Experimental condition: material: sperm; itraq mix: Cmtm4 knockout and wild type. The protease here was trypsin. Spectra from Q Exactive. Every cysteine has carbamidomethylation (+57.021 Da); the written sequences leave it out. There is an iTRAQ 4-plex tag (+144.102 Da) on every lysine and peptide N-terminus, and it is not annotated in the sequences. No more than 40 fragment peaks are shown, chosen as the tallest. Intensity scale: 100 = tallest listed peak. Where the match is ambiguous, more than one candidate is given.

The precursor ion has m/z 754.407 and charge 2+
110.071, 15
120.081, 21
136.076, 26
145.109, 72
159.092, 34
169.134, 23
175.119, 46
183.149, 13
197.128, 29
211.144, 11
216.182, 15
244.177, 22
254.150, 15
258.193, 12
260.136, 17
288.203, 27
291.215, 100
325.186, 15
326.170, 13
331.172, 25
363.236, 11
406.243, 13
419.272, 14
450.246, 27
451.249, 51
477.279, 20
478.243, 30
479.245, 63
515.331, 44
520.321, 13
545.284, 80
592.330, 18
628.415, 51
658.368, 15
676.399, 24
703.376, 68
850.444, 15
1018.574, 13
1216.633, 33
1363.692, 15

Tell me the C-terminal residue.
Lysine, K.

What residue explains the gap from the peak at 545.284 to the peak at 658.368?
The observed gap, 113.084, agrees with the residue mass of leucine or isoleucine (L/I), 113.084.

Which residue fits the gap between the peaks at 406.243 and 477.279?
A gap of 71.036 fits alanine (A), residue mass 71.037.

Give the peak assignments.
ion	m/z
y1	291.215
y2	406.243
y3	477.279
y5	703.376
y6	850.444
b1	244.177
b3	545.284
b4	658.368
a1	216.182
imm F	120.081
imm W	159.092
whole tag	145.109

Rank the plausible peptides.
VWDLFPEADK
Certainty: 99%
Alternatives: none

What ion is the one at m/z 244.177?
The peak at m/z 244.177 is b1: the first residue (V), charge 1+.

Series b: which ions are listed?
b1, b3 and b4.

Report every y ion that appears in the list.
y1, y2, y3, y5 and y6.

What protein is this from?
Eukaryotic translation initiation factor 3 subunit C (Eif3c, Q8R1B4), residues 763 to 772.